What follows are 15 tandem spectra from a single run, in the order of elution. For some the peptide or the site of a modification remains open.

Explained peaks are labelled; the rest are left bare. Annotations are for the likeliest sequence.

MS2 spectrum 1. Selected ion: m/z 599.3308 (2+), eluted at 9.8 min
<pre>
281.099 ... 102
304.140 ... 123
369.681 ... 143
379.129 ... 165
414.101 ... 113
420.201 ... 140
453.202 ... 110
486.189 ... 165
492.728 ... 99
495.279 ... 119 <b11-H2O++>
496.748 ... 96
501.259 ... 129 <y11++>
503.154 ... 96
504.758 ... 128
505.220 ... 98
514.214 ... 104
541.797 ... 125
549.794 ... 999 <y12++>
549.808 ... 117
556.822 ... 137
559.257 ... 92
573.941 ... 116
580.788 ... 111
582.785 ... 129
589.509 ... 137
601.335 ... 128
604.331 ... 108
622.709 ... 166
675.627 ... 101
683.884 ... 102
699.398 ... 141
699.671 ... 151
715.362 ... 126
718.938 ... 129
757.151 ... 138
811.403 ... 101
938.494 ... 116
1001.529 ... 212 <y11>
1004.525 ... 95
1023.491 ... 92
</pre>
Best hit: VPPVGSKASSPAT (confidence 0.60)

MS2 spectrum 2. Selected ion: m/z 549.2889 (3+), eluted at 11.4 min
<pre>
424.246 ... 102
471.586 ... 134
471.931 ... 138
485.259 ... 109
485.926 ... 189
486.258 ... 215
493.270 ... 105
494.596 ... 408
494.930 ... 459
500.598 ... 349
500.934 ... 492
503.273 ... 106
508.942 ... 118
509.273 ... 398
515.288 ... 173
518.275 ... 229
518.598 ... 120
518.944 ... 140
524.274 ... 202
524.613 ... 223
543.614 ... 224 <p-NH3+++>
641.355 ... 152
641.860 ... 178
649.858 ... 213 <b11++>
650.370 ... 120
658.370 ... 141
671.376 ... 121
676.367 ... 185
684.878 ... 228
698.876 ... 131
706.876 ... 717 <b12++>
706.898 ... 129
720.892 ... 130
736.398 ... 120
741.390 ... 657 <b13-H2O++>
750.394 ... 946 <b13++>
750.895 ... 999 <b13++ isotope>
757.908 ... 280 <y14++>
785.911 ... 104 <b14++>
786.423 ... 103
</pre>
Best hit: MPAKEKRGWTLNSAG (confidence 0.90)

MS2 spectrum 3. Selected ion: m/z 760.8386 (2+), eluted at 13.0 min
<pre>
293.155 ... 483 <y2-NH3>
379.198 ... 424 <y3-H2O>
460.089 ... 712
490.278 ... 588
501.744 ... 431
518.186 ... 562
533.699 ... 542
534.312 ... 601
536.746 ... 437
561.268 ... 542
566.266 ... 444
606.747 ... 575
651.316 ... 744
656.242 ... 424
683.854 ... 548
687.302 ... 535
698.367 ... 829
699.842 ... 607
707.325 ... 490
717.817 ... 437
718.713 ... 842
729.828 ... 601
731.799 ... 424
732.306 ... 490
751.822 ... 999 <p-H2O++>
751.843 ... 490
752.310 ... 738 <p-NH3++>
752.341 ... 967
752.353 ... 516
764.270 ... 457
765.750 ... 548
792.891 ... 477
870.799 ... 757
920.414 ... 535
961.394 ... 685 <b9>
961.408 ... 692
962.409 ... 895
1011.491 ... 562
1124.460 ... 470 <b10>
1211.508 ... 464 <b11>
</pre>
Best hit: HSQGTFTSDYSKY (confidence 0.90)

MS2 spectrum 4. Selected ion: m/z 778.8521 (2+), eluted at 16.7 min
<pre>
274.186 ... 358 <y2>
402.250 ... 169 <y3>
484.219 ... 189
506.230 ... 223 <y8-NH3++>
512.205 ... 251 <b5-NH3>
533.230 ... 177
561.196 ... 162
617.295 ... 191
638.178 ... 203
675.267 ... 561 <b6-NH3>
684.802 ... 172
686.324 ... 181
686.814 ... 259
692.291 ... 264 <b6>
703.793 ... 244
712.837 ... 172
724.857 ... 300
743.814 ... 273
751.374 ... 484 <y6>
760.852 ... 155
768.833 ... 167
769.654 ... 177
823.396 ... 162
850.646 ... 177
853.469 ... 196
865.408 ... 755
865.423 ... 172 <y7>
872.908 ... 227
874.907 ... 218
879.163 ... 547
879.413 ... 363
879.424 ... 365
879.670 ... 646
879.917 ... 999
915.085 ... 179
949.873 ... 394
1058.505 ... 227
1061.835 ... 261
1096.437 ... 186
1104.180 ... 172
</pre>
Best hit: GEIDNYNDAYQVR (confidence 0.90)

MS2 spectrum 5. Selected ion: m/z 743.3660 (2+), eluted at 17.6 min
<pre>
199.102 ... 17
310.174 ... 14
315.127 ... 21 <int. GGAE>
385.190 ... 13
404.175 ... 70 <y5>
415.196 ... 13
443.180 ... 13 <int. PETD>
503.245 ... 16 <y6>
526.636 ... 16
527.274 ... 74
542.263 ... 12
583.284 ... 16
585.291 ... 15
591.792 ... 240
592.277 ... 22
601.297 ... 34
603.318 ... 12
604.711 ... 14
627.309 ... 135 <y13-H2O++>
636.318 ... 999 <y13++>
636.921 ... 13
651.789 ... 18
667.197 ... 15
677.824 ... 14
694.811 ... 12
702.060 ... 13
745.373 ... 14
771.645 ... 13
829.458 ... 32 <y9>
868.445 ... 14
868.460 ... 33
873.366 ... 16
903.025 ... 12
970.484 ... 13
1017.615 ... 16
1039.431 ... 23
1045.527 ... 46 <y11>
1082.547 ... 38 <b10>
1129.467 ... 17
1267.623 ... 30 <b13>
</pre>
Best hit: DVPETDARVVGGAEA (confidence 0.90)

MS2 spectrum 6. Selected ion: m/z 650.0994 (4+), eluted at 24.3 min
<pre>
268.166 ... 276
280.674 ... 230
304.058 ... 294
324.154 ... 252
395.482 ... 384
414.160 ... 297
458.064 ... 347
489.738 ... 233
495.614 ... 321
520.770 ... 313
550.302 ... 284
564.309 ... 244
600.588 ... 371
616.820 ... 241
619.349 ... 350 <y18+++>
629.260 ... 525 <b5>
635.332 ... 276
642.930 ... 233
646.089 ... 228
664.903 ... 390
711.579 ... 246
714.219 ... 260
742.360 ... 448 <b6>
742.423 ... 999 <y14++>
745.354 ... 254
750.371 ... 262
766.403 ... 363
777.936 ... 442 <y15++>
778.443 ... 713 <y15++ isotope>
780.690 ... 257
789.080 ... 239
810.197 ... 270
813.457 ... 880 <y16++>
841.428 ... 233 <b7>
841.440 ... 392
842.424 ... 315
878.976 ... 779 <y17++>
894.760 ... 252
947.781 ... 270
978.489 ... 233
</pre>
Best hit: (+42.01)-MRPDSLVMAAPEGSLRKRKVGGAE (confidence 0.90)

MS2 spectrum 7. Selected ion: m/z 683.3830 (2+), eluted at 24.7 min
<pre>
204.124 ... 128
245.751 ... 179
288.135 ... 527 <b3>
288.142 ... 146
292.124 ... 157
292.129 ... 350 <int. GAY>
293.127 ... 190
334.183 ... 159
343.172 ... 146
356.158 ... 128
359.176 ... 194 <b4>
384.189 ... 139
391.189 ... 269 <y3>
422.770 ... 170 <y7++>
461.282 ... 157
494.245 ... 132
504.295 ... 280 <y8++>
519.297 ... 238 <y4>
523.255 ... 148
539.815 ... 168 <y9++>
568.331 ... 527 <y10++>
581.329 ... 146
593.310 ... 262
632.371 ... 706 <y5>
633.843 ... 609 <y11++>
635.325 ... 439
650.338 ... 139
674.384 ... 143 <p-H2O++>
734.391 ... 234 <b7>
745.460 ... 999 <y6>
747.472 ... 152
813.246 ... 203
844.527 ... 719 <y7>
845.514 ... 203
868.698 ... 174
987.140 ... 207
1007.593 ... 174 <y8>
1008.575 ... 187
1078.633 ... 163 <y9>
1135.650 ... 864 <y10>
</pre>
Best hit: VMGAYVLLKRES (confidence 0.99)

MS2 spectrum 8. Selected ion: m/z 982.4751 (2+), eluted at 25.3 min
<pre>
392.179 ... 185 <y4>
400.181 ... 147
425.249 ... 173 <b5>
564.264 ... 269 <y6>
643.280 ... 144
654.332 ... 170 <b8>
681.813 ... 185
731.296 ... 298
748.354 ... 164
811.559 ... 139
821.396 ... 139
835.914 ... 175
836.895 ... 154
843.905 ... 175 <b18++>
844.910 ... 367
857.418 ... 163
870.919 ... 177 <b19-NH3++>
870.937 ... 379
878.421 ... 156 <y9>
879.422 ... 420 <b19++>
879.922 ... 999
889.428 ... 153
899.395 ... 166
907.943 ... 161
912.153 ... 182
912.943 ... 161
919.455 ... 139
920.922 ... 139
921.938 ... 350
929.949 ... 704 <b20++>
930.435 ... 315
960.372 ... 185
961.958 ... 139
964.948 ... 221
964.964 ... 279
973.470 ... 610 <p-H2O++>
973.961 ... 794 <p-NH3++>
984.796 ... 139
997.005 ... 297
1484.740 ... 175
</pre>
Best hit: GAKPAGGDFGEVLNSTANATS (confidence 0.90)

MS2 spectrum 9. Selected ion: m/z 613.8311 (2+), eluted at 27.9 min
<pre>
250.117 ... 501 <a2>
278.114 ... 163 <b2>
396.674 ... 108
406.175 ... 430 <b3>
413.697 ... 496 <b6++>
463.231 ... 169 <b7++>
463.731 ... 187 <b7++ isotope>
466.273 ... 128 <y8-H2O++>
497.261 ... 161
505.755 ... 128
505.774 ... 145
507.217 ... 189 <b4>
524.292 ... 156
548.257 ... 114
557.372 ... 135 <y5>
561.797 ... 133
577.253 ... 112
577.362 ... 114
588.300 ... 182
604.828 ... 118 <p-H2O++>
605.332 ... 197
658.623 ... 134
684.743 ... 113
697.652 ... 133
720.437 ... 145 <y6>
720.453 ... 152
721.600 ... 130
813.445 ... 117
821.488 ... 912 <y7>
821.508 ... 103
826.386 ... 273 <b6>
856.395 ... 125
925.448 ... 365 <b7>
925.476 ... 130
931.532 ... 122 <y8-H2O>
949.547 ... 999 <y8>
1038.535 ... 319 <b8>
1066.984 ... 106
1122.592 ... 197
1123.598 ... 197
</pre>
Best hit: NYQTYRVLLG (confidence 0.99)

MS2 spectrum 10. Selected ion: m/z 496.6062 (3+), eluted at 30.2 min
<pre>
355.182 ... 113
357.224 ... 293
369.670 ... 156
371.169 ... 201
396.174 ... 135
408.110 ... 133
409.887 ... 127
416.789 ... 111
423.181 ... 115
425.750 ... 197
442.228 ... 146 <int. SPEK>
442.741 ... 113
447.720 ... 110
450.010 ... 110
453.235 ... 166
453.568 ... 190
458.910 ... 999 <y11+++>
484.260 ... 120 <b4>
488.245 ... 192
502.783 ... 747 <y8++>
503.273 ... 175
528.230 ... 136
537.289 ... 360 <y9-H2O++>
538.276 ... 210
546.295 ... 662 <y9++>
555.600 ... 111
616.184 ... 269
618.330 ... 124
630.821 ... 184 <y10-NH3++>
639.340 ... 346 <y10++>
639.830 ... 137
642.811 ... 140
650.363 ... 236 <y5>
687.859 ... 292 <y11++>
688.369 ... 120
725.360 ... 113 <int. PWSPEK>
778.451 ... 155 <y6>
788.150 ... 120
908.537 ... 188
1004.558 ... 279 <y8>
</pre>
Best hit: LPWSPEKINTRF (confidence 0.99)

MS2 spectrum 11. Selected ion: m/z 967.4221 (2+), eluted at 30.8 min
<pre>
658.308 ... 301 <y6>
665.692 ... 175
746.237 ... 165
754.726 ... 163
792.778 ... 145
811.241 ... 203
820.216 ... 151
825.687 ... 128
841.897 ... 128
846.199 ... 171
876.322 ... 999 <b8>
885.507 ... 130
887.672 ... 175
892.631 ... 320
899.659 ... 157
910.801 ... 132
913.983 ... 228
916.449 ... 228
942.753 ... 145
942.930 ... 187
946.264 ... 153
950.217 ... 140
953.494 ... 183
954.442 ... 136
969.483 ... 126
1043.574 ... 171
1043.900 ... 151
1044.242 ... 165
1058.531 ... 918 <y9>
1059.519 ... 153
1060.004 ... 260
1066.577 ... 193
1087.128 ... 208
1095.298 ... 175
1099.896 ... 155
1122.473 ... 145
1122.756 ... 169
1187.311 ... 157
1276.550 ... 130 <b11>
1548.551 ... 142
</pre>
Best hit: DDSDSENLPFRPEGLDQ (confidence 0.60)

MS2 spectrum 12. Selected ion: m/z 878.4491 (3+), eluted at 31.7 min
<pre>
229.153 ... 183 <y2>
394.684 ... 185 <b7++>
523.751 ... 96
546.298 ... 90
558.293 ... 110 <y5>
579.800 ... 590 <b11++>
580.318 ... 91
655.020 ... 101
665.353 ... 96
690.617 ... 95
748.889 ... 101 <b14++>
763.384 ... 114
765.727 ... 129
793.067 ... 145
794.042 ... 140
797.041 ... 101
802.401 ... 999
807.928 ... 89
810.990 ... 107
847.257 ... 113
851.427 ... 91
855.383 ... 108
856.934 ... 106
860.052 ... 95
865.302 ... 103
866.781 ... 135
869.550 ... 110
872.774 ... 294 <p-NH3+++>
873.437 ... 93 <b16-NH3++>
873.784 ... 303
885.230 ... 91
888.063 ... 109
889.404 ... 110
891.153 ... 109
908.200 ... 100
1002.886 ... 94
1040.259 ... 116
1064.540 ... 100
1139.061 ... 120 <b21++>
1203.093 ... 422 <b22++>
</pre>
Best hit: DRSASRDSGLLPQIHEAEISNQPL (confidence 0.90)

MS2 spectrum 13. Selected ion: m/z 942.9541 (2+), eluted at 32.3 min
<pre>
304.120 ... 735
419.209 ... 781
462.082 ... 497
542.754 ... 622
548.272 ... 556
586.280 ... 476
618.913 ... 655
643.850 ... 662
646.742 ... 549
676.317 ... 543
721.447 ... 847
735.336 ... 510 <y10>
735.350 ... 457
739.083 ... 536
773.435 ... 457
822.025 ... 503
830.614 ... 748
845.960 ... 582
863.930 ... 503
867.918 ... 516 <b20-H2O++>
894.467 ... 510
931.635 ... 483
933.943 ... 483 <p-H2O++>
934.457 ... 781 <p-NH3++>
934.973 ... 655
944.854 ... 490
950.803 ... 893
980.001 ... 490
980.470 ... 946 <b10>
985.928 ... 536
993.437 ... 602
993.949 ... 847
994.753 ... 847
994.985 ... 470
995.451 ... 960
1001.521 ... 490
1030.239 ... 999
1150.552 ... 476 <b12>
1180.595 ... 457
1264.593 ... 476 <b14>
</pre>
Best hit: SFRGSMGTGVGLGGFGGAGVGG (confidence 0.60)

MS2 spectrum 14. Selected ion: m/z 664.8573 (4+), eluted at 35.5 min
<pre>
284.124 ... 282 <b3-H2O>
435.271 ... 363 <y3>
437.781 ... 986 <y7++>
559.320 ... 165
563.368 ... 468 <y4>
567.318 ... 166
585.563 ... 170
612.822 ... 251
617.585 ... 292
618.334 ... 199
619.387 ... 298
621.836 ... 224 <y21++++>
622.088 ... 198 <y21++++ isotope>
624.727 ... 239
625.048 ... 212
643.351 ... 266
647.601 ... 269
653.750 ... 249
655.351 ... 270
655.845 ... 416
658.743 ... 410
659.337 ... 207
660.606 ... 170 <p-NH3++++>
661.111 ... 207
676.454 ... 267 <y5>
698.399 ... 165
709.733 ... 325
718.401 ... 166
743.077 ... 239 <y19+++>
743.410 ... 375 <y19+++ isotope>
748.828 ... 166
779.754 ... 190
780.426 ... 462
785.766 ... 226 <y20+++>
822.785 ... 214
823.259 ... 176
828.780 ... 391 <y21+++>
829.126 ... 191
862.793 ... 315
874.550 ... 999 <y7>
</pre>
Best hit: ATEQTDLAKRFDVSGYPTLKIFR (confidence 0.90)

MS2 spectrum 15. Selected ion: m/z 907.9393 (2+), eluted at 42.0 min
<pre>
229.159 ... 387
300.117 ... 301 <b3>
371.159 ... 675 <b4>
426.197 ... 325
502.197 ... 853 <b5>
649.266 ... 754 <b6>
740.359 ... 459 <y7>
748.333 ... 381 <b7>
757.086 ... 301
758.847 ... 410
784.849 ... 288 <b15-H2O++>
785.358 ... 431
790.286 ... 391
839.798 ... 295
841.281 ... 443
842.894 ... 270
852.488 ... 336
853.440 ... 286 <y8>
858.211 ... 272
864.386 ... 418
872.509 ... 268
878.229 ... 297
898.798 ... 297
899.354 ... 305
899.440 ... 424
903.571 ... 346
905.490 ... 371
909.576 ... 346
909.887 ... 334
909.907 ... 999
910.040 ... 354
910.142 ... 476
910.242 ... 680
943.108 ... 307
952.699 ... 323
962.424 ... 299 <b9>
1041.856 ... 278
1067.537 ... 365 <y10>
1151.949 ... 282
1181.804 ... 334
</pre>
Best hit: PSDAMFVDVIHTDSAPI (confidence 0.90)

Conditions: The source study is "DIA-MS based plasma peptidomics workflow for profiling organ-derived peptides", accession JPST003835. Source organism: Mus musculus. Endogenous peptide extraction from mouse plasma (6 µL equivalent) and organs (400 µg equivalent); timsTOF HT LC-MS with DDA and DIA acquisition; some liver DDA runs compare precursor charge ranges 1-5 and 2-5. The sample: material: pancreas; extract: endogenous peptide extract. The peptides were not produced by a protease digestion step. Instrument: timsTOF HT.